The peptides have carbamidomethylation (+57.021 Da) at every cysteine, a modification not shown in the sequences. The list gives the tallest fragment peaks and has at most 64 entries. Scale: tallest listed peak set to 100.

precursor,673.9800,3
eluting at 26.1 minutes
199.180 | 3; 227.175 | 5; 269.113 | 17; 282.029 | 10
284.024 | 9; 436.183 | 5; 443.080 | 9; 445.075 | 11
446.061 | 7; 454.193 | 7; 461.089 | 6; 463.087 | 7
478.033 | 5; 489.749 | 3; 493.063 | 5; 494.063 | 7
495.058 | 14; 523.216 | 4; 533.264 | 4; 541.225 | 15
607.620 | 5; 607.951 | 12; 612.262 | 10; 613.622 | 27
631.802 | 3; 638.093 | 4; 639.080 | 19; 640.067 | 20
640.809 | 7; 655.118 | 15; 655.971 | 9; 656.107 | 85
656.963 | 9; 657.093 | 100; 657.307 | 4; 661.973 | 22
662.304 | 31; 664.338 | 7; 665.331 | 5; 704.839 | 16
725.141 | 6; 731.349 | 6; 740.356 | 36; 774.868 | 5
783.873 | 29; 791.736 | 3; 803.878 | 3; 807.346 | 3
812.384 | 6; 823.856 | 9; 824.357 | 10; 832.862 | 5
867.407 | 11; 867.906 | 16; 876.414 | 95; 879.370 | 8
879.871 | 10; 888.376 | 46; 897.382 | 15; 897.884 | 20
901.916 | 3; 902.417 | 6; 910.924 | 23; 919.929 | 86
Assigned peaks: y2 at 269.113, y4 at 454.193, y5 at 541.225, y6 at 612.262, y16++ at 832.862, y17++ at 897.382, b2 at 227.175, b6 at 657.307, b9++ at 489.749, b10++ at 533.264, b12++ at 640.809, b13++ at 704.839, b14++ at 740.356, b15++ at 783.873, b16++ at 812.384, b17++ at 876.414, b18++ at 919.929, y4-H2O at 436.183, y5-H2O at 523.216, y16-H2O++ at 823.856, y17-H2O++ at 888.376, b12-H2O++ at 631.802, b14-H2O++ at 731.349, b15-H2O++ at 774.868, b16-NH3++ at 803.878, b17-H2O++ at 867.407, b17-NH3++ at 867.906, b18-H2O++ at 910.924, a2 at 199.180, y16-H2O++ isotope at 824.357, y17++ isotope at 897.884
Proposed sequence: LLEGEDAHLSSQQASGQSY
Probability: 0.99
Runners-up: none in contention
Chemical formula: C84H130N24O34; Monoisotopic mass: 2018.9181 Da; Precursor error: +0.0 ppm; Share of listed intensity explained: 51%; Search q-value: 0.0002; Neutral mass: 2018.918 Da; Termini: one end was not made by the enzyme; Residues whose order the peaks leave open: G4-D6, A7-L9, S11-Q12

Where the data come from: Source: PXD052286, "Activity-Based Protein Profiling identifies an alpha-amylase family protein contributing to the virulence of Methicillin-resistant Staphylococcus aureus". The sample is from Staphylococcus aureus. The sample: strain: USA300 JE2; material: cells; medium: tryptic soy agar with 100 mM MgCl2; time: 24 h growth; extract: streptavidin enrichment of probe-labelled proteins. Proteolysis was carried out with trypsin. Fragmentation by CID; spectra measured on LTQ Orbitrap.